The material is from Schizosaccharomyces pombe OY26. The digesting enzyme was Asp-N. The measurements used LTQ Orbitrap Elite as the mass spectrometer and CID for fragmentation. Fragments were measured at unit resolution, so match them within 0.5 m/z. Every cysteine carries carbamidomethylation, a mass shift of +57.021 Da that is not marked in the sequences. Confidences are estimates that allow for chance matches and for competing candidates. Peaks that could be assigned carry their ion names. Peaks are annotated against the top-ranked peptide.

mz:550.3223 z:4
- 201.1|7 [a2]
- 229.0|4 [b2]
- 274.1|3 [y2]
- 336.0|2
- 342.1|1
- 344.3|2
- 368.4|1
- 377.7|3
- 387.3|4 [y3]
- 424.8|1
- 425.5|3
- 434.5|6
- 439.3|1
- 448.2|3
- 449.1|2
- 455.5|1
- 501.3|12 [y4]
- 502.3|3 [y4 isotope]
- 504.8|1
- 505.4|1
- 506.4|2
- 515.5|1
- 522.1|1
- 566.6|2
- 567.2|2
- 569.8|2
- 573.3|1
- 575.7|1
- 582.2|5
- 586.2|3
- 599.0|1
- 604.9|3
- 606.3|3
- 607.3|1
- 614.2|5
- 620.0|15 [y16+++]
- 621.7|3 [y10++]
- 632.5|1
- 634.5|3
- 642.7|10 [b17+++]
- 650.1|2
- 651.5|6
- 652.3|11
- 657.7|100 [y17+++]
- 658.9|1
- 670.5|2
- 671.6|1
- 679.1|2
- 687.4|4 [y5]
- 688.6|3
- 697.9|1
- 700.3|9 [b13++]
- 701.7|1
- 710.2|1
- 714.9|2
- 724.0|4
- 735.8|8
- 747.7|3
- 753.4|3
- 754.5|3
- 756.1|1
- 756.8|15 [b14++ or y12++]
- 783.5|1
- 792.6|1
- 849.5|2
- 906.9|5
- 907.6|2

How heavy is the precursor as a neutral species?
Subtract 1.00728 from the m/z and multiply the result by 4: 2197.260 Da.

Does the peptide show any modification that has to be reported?
No modifications to list.

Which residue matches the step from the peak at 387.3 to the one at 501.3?
The gap equals 114.0 and corresponds to asparagine (N), which has a residue mass of 114.0.

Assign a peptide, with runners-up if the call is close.
DILLSGSRDKSIILWNLVR
Confidence: 99%
Alternative assignments: nothing close

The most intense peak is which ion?
mz=657.7; ion=y17+++; description=the last 17 residues (LLSGSRDKSIILWNLVR), charge 3+

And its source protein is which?
Small ribosomal subunit protein RACK1 (cpc2, Q10281), residues 29 to 47.

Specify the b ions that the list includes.
b2, b13 and b17.